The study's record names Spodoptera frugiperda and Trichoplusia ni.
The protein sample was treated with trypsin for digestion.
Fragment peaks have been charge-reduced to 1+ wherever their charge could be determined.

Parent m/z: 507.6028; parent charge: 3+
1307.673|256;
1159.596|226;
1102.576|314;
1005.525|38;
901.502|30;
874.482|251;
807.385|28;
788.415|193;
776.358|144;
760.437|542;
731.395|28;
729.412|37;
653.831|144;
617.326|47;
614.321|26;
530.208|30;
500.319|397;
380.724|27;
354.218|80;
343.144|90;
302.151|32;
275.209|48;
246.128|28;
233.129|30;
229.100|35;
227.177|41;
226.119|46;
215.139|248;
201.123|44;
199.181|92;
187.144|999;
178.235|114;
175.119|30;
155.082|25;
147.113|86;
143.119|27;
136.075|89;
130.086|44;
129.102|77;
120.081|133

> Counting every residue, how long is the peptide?
The peptide is 13 residues long.

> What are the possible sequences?
TLFGPMNPYPQKK
Certainty: 0.99
Next best: -

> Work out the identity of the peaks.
{"imm(F)": 120.081, "y1-H2O": 129.102, "y1-NH3": 130.086, "imm(Y)": 136.075, "y1": 147.113, "int. GP": 155.082, "a2": 187.144, "b2": 215.139, "int. PQ": 226.119, "int. PM": 229.100, "y2": 275.209, "int. FGP": 302.151, "int. PMN": 343.144, "y6^2": 380.724, "y4": 500.319, "y11^2": 653.831, "y6": 760.437, "y7": 874.482, "y8": 1005.525, "y9": 1102.576, "y10": 1159.596}

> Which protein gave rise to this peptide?
Hypoxia up-regulated protein 1 (LOC126910758, A0A9R0DNN6, Spodoptera frugiperda), residues 453 to 465 (not unique: other genes encoding it, 3).

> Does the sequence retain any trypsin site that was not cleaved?
Missed cleavage count: 1; located after K12.